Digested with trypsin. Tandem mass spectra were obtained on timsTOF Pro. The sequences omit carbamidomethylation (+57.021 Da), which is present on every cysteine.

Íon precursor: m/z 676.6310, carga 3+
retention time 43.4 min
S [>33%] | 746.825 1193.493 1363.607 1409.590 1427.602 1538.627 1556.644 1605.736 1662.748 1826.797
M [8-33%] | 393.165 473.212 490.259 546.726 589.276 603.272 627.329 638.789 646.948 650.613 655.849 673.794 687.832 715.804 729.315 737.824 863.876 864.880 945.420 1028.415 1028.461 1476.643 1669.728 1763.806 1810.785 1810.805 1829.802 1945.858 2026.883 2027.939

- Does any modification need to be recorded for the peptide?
  Yes, modified as follows: oxidation on M10 and oxidation on M12.

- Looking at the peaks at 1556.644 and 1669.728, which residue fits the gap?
  Difference 113.084, in line with leucine or isoleucine (L/I) (residue mass 113.084).

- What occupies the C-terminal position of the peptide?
  R = arginine.

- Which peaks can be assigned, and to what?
  490.259 y4
627.329 y5 +H
945.420 y8 +GM(+15.99)N
473.212 y8(2+)
546.726 y9(2+) +M(+15.99)
1193.493 y10 +T
1427.602 y12 +SF
1556.644 y13 +E
1669.728 y14 +L
863.876 y15(2+) +G
1538.627 b14
1028.461 y9-CH4SO
1363.607 y12-CH4SO
1409.590 y12-H2O
1605.736 y14-CH4SO
1662.748 y15-CH4SO
1763.806 y16-CH4SO
1810.785 y16-NH3

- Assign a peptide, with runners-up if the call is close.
  AETGLESFTM(+15.99)GM(+15.99)NHLSDR
P(correct): 0.99

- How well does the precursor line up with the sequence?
  Error -0.6 ppm vs. calculated m/z 676.6314.

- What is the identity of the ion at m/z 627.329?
  It is y5 at m/z 627.329: the last 5 residues (HLSDR), charge 1+.

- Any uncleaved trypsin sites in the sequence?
  No missed sites.

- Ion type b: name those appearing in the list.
  b14.